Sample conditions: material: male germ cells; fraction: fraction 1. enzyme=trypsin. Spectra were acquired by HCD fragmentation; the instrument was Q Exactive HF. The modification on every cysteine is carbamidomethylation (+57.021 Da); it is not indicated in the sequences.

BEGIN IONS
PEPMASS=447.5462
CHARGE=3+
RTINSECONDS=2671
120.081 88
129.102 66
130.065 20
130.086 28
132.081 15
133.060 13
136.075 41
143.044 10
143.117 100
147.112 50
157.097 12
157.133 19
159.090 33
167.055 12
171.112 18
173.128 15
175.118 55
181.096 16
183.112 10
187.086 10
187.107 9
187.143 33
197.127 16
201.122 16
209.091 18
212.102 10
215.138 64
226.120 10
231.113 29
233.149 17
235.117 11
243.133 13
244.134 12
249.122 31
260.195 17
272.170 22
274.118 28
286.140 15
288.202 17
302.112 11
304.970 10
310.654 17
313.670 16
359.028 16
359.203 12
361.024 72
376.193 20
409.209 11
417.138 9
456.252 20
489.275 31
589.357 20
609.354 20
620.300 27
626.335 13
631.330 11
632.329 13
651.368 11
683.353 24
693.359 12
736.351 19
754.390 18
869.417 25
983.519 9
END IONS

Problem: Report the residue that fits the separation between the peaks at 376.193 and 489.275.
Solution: The interval measures 113.082 and matches leucine or isoleucine (L/I), residue mass 113.084.

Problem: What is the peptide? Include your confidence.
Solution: GLDWDAGHLSNR
Match confidence: 99%

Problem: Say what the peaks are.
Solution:
a2	143.117
imm(W)	159.090
b2	171.112
y1	175.118
b3	286.140
y5^2	313.670
y3	376.193
internal-DWD	417.138
y4	489.275
y5	626.335
y6	683.353
y7	754.390
y8	869.417

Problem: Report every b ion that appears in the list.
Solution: b2 and b3.

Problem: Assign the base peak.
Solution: Peak at m/z 143.117, assigned a2: the first 2 residues (GL), charge 1+, minus CO.

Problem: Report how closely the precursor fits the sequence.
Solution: A theoretical m/z of 447.5496 puts the error at -7.6 ppm.